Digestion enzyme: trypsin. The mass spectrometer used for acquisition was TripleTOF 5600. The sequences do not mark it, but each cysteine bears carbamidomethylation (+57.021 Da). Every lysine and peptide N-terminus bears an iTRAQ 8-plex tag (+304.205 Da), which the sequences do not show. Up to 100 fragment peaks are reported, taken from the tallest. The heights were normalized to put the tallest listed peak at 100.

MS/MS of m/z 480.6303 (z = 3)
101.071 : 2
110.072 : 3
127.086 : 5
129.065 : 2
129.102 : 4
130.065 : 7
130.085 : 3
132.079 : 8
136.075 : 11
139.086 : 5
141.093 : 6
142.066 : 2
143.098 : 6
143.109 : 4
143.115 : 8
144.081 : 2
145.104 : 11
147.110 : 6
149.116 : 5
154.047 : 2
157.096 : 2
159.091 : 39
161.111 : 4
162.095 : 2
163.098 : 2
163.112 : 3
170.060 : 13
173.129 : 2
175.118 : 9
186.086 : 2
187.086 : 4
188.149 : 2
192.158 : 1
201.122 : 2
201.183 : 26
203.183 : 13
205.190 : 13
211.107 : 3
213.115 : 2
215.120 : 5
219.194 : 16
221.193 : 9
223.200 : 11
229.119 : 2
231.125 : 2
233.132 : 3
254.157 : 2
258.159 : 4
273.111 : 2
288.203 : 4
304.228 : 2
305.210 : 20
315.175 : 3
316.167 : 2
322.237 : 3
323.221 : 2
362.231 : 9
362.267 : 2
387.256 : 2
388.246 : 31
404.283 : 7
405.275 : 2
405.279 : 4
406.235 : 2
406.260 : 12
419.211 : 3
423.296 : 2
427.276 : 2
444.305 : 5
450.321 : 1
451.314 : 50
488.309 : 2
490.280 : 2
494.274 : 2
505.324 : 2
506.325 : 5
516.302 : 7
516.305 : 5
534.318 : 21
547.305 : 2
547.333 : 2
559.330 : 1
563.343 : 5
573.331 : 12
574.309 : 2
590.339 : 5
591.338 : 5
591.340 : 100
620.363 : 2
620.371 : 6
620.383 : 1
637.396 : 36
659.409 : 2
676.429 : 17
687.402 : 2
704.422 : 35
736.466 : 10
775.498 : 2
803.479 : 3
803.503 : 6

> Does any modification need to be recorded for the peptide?
Nope.

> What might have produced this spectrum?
{"TQGIVWK": "99%"}

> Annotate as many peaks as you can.
101.071 imm Q; 159.091 imm W; 186.086 internal QG; 305.210 cleaved tag; 406.260 b1; 451.314 y1; 506.325 a2; 516.305 b2-H2O; 534.318 b2; 563.343 a3; 573.331 b3-H2O; 574.309 b3-NH3; 591.340 b3; 620.371 y2-NH3; 637.396 y2; 676.429 a4; 687.402 b4-NH3; 704.422 b4; 736.466 y3

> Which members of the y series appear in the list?
y1, y2 and y3.

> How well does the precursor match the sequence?
Theoretical m/z 480.6325; mass error -4.6 ppm.

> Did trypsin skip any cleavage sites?
Zero missed sites.